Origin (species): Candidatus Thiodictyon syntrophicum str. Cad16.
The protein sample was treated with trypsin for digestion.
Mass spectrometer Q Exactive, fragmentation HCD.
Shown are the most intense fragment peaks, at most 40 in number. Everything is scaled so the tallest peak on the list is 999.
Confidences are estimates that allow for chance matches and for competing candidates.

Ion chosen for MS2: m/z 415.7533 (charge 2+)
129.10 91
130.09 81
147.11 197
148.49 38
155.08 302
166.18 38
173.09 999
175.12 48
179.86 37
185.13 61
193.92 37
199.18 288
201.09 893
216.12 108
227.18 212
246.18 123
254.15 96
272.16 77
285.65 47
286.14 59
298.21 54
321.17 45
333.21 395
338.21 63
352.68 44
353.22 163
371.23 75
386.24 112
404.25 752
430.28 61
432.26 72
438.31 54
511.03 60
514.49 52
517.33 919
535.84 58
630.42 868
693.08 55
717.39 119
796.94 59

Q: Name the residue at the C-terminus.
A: K, lysine.

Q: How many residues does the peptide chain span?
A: Length: 8 residues.

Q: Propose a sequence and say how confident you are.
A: AEILASVK - 99%

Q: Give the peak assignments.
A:
* 129.10 = y1-H2O
* 130.09 = y1-NH3
* 147.11 = y1
* 173.09 = a2
* 185.13 = int(LA)
* 199.18 = int(IL-CO)
* 201.09 = b2
* 227.18 = int(IL)
* 246.18 = y2
* 254.15 = int(LAS-H2O)
* 272.16 = int(LAS)
* 298.21 = int(ILA)
* 333.21 = y3
* 371.23 = y7-H2O^2
* 386.24 = y4-H2O
* 404.25 = y4
* 517.33 = y5
* 630.42 = y6

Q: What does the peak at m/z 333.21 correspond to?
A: m/z 333.21 is labelled y3, which refers to the last 3 residues (SVK), charge 1+.

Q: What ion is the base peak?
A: Assignment for m/z 173.09: a2, i.e. the first 2 residues (AE), charge 1+, minus CO.

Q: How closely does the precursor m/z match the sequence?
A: The m/z calculates to 415.7527, so the error is +1.4 ppm.